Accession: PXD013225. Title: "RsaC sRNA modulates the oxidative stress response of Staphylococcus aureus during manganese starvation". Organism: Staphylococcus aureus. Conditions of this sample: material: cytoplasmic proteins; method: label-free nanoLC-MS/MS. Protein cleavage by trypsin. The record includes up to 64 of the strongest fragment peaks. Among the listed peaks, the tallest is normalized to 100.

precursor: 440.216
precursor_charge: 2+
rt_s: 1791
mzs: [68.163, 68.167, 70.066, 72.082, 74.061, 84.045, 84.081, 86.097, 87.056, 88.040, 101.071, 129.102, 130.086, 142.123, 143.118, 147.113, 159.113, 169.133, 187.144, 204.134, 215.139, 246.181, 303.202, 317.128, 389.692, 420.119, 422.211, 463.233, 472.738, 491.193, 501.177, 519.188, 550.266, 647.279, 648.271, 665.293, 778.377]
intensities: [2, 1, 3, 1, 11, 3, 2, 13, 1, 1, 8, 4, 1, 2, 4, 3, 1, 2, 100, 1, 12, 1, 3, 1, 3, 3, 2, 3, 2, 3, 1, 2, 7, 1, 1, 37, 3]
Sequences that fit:
  TIQNM(ox)EK	good
Mods: oxidation on M5
Explained intensity: 83%
Bonds covered: 3 of 6
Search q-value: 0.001
Observed mass: 878.417 Da
Order not shown by the fragments: Q3-E6
Peak annotations:
74.061 → a1+
84.045 → imm E-H2O
84.081 → imm K-NH3
86.097 → imm L/I
87.056 → imm N
101.071 → imm Q
129.102 → y1-H2O+
130.086 → y1-NH3+
147.113 → y1+
187.144 → a2+
215.139 → b2+
389.692 → y6++
519.188 → internal-QNM(ox)E
647.279 → y5-H2O+
648.271 → y5-NH3+
665.293 → y5+
778.377 → y6+